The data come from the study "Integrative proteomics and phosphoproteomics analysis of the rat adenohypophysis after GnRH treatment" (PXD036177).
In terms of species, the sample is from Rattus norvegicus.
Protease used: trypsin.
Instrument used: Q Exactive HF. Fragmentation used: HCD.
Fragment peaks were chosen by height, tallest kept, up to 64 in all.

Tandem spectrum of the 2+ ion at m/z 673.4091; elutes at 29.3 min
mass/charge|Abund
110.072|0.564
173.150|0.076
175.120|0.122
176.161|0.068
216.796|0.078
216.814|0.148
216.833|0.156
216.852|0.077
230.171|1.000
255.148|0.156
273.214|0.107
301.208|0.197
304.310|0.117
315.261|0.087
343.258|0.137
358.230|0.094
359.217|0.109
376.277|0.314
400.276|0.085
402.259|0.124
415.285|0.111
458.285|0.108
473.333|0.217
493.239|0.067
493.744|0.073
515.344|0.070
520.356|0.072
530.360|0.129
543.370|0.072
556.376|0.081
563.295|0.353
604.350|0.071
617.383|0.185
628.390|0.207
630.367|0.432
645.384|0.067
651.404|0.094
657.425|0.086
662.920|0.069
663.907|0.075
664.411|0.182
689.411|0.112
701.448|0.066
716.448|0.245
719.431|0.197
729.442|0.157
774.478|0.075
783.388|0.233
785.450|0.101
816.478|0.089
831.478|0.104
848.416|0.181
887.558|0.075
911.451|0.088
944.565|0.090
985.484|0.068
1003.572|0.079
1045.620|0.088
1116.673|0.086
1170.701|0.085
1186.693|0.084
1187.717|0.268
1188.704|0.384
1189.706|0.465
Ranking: {"[+229.1629]-ATIDVSGPK[+229.1629]": 0.99}
Precursor error: +1.3 ppm
Share of listed intensity explained: 38%
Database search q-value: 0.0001
Interpreted peaks: 230.171 (whole tag), 630.367 (b4), 376.277 (y1), 716.448 (y5), 473.333 (y2), 301.208 (b1), 617.383 (y4), 664.411 (precursor-H2O^2), 729.442 (b5), 530.360 (y3), 402.259 (b2), 273.214 (a1), 831.478 (y6), 944.565 (y7), 816.478 (b6), 1045.620 (y8), 515.344 (b3), 701.448 (a5)